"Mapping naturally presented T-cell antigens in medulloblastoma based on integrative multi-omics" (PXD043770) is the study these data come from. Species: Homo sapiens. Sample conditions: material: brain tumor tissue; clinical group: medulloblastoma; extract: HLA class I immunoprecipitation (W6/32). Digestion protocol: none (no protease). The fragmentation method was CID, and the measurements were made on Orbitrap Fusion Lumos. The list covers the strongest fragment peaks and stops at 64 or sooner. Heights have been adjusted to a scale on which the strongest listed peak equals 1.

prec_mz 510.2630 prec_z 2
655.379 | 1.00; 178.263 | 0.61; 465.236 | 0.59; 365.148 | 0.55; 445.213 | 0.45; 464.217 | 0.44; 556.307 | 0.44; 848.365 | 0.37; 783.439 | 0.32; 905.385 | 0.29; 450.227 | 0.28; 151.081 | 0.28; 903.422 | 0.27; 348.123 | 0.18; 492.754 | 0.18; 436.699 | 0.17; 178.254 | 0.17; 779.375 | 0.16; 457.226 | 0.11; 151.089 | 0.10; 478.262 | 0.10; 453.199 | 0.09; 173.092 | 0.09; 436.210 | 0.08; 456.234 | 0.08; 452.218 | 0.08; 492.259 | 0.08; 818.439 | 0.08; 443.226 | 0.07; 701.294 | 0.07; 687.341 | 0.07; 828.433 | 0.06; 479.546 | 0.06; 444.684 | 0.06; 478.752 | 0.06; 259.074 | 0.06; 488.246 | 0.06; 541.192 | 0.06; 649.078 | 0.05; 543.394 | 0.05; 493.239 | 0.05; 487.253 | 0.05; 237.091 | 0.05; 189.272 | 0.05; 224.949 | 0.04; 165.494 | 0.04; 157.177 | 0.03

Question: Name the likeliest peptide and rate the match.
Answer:
1) KENALVQM[+15.9949]A (99%)

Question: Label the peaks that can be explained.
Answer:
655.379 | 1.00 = b6; 178.263 | 0.61 = n/a; 465.236 | 0.59 = n/a; 365.148 | 0.55 = y3; 445.213 | 0.45 = n/a; 464.217 | 0.44 = y4; 556.307 | 0.44 = b5; 848.365 | 0.37 = n/a; 783.439 | 0.32 = b7; 905.385 | 0.29 = n/a; 450.227 | 0.28 = n/a; 151.081 | 0.28 = n/a; 903.422 | 0.27 = n/a; 348.123 | 0.18 = y3-NH3; 492.754 | 0.18 = n/a; 436.699 | 0.17 = n/a; 178.254 | 0.17 = n/a; 779.375 | 0.16 = n/a; 457.226 | 0.11 = b8-NH3^2+; 151.089 | 0.10 = n/a; 478.262 | 0.10 = precursor-CH4SO^2+; 453.199 | 0.09 = n/a; 173.092 | 0.09 = y2-CH4SO; 436.210 | 0.08 = n/a; 456.234 | 0.08 = n/a; 452.218 | 0.08 = n/a; 492.259 | 0.08 = n/a; 818.439 | 0.08 = n/a; 443.226 | 0.07 = b4; 701.294 | 0.07 = n/a; 687.341 | 0.07 = n/a; 828.433 | 0.06 = n/a; 479.546 | 0.06 = n/a; 444.684 | 0.06 = n/a; 478.752 | 0.06 = n/a; 259.074 | 0.06 = n/a; 488.246 | 0.06 = n/a; 541.192 | 0.06 = n/a; 649.078 | 0.05 = n/a; 543.394 | 0.05 = n/a; 493.239 | 0.05 = n/a; 487.253 | 0.05 = n/a; 237.091 | 0.05 = y2; 189.272 | 0.05 = n/a; 224.949 | 0.04 = n/a; 165.494 | 0.04 = n/a; 157.177 | 0.03 = n/a